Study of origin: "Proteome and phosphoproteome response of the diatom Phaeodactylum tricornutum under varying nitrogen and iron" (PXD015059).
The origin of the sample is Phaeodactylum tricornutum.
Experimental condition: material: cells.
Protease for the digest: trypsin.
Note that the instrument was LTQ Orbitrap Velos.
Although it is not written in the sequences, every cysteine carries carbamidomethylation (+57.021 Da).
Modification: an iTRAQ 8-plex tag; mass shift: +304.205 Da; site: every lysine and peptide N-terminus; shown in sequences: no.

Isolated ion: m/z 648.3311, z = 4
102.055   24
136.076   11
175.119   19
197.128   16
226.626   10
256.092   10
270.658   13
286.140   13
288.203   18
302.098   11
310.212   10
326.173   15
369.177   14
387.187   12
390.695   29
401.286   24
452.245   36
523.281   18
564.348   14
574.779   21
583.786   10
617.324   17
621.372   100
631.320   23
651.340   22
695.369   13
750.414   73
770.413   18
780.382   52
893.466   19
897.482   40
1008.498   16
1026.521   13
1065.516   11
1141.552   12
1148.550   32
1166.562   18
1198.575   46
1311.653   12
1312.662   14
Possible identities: {"M[Oxidation]AQEIDGTILGDEFEGYILR": 0.99}
Modified residues: oxidation on M1; Molecular formula: C107[13C]7H180N27[15N]O38S; Monoisotopic mass: 2589.2939 Da; Error: +0.5 ppm; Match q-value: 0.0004; Species: Phaeodactylum tricornutum; Observed mass: 2589.295 Da; Order not shown by the fragments: none
Labelled peaks: imm E (102.055), imm Y (136.076), y1 (175.119), int(IDG) (286.140), y2 (288.203), int(GDE) (302.098), int(IDGT) (387.187), y3 (401.286), b1 (452.245), b2 (523.281), y4 (564.348), y5 (621.372), b3 (651.340), y6 (750.414), b4 (780.382), b5 (893.466), y7 (897.482), b6 (1008.498), y8 (1026.521), b7 (1065.516), y9 (1141.552), b8-H2O (1148.550), b8 (1166.562), y10 (1198.575), y11 (1311.653), y11 M+1 (1312.662)